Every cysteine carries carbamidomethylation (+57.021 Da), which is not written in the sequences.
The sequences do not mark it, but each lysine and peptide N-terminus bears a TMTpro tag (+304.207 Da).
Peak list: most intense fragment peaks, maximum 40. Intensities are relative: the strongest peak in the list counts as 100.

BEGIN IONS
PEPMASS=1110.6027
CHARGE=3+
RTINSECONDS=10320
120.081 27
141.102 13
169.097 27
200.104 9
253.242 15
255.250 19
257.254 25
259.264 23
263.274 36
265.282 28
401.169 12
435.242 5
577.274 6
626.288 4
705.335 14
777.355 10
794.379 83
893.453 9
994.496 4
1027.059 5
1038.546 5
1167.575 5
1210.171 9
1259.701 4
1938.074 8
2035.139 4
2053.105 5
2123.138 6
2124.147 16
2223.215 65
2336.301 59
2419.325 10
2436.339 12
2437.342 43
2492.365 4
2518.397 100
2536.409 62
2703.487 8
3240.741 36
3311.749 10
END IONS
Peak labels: imm F 120.081 | int PA-CO 141.102 | int PA 169.097 | y2-H2O 200.104 | int PAFFN 577.274 | y5 626.288 | int PAFFNQ 705.335 | y7-NH3 777.355 | y7 794.379 | y8 893.453 | y9 994.496 | b13²⁺ 1027.059 | b7 1038.546 | b8 1167.575 | b17-H2O²⁺ 1210.171 | b12 1938.074 | y16 2035.139 | b13 2053.105 | b14 2124.147 | b15 2223.215 | b16 2336.301 | b17-H2O 2419.325 | b17 2437.342 | y20-H2O 2492.365 | b18-H2O 2518.397 | b18 2536.409 | b24 3240.741
Peptide matches:
#1 SLAEDFAEQPIKDAVITVPAFFNQA | 0.99
Elemental formula: C141[13C]14H239N31[15N]4O45; Theoretical neutral mass: 3328.7840 Da; Intensity explained: 76%; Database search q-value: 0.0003; Neutral mass: 3328.786 Da

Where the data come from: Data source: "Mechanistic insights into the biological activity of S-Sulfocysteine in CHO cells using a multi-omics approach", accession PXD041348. This sample is of Cricetulus griseus origin. Sample conditions: run type: fraction series; strain: CHO-K1 GS; material: cells; extract: tryptic peptides, high pH reversed-phase fraction; fraction: fraction 3. Digestion protease: trypsin. Note that the instrument was timsTOF Pro.